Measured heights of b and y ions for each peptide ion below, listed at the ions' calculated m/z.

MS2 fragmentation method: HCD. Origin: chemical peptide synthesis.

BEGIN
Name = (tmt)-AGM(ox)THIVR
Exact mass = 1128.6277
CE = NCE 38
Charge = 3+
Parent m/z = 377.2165
# mz;intensity;Ion
175.1190;63;y1
262.6688;40;y4++
274.1874;48;y2
301.2073;18;b1
313.1927;6;y5++
358.2288;67;b2
387.2714;100;y3
505.2642;8;b3
524.3303;30;y4
606.3119;3;b4
625.3780;7;y5
END

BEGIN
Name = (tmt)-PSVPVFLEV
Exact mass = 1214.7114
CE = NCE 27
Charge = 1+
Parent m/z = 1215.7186
# mz;intensity;Ion
414.2550;14;b2
513.3234;100;b3
610.3762;3;b4
703.4025;16;y6
709.4446;27;b5
802.4709;2;y7
856.5130;26;b6
969.5970;25;b7
1098.6396;28;b8
END

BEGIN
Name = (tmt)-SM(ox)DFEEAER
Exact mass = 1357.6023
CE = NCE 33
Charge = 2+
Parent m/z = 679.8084
# mz;intensity;Ion
175.1190;92;y1
304.1616;2;y2
317.2022;17;b1
375.1987;51;y3
504.2412;38;y4
579.2646;32;b3
726.3330;10;b4
780.3522;100;y6
855.3756;15;b5
895.3792;16;y7
984.4182;24;b6
1055.4553;13;b7
1184.4979;17;b8
END

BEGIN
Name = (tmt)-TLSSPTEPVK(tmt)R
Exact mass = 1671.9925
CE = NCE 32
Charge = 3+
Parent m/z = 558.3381
# mz;intensity;Ion
175.1190;22;y1
266.6920;2;y2++
331.2179;9;b1
364.7527;100;y4++
444.3019;8;b2
528.3242;8;y7++
531.3340;9;b3
571.8402;5;y8++
615.3562;10;y9++
618.3660;23;b4
671.8983;13;y10++
728.4980;9;y4
749.9477;16;b10++
816.4664;8;b6
945.5090;33;b7
1055.6411;4;y7
1142.6731;2;y8
END

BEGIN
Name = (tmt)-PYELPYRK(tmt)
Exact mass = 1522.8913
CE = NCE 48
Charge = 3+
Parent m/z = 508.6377
# mz;intensity;Ion
266.6920;2;y2++
327.2230;4;b1
376.2757;70;y1
396.7501;11;y4++
453.2921;16;y5++
490.2863;55;b2
517.8134;2;y6++
532.3768;1;y2
574.8187;1;b7++
599.3451;3;y7++
619.3289;100;b3
732.4130;17;b4
792.4929;7;y4
905.5770;3;y5
1034.6196;2;y6
1197.6830;3;y7
END

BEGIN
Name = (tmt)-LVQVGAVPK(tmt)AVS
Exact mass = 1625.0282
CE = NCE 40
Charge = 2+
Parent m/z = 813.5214
# mz;intensity;Ion
343.2543;100;b1
442.3227;54;b2
570.3813;54;b3
633.4133;4;y4
669.4497;15;b4
675.9473;9;b9++
711.4659;5;b10++
726.4711;22;b5
730.4661;70;y5
761.0001;2;b11++
797.5082;32;b6
829.5345;5;y6
896.5767;15;b7
900.5716;1;y7
957.5930;6;y8
1056.6615;3;y9
1184.7201;1;y10
END